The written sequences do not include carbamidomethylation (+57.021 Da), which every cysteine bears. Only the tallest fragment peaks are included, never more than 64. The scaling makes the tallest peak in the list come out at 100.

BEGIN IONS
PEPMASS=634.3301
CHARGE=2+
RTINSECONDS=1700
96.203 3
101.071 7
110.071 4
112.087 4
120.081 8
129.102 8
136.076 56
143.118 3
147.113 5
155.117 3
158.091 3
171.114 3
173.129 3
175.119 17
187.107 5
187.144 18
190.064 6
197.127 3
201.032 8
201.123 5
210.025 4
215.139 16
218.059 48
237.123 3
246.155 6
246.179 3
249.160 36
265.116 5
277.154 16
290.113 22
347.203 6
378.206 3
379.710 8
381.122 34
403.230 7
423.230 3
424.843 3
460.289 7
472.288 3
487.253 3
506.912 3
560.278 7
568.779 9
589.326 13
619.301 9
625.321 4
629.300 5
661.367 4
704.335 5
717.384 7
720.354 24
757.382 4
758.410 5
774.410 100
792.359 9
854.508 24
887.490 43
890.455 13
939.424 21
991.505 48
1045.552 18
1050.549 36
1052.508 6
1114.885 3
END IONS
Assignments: 112.087 -> immonium R-NH3; 136.076 -> immonium Y; 158.091 -> y1-NH3; 175.119 -> y1; 249.160 -> a2; 277.154 -> b2; 378.206 -> b3; 403.230 -> y3; 487.253 -> y9-H2O^2; 568.779 -> y10-H2O^2; 619.301 -> y5; 625.321 -> prec-H2O^2; 720.354 -> y6; 890.455 -> y8; 991.505 -> y9
Putative peptide: LYTGITTDVER (confident, 99%)
Elemental formula: C55H90N14O20
Calculated mass: 1266.6456 Da
Precursor error: +0.1 ppm
Intensity explained: 30%
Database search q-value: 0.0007
Neutral mass: 1266.646 Da
Order taken from the database: L1-Y2, G4-I5, T7-D8, V9-E10

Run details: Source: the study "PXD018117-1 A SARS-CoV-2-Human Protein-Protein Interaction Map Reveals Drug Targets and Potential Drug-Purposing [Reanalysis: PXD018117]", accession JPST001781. The sample was digested using trypsin. Instrument | Q Exactive Plus.